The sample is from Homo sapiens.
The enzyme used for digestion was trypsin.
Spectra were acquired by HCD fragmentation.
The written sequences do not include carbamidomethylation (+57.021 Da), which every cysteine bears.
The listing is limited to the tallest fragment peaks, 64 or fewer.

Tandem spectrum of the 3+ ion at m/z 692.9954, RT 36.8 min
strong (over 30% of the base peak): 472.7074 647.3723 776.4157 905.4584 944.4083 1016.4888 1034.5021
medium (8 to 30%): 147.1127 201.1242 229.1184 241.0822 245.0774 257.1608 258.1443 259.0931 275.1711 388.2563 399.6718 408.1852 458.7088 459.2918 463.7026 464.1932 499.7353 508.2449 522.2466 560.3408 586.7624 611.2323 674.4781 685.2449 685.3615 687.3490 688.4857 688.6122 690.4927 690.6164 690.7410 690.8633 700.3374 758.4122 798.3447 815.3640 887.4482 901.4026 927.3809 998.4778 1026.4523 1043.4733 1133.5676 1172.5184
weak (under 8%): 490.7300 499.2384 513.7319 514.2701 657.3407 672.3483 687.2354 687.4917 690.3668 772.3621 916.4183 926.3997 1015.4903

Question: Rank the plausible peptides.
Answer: (+43.01)-KRGEGEDEVEEESTALQK (0.99)

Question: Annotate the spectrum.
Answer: y1 (147.1127), internal-EV-28 (201.1242), internal-EV (229.1184), internal-EE-18 (241.0822), internal-ED (245.0774), y2-18 (257.1608), y2-17 (258.1443), internal-EE (259.0931), y2 (275.1711), y3 (388.2563), b7-17(2+) (399.6718), b7(2+) (408.1852), y4 (459.2918), b8-18(2+) (463.7026), b8-17(2+) (464.1932), b8(2+) (472.7074), b9-17(2+) (513.7319), b4 (514.2701), b9(2+) (522.2466), y5 (560.3408), b10(2+) (586.7624), y6 (647.3723), b6 (700.3374), y7 (776.4157), b7-17 (798.3447), b7 (815.3640), y8-18 (887.4482), y8 (905.4584), a8 (916.4183), b8-18 (926.3997), b8-17 (927.3809), b8 (944.4083), y9-18 (1016.4888), b9-17 (1026.4523), y9 (1034.5021), b9 (1043.4733), y10 (1133.5676), b10 (1172.5184)

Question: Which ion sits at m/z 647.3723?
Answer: The ion y6 accounts for m/z 647.3723: the last 6 residues (STALQK), charge 1+.

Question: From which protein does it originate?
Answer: Remodeling and spacing factor 1 (RSF1, Q96T23), residues 799 to 816.

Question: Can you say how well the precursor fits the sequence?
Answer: By calculation the m/z is 692.9942, which means an error of +1.8 ppm.

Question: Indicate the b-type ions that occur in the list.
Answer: b4, b6, b7, b8, b9 and b10.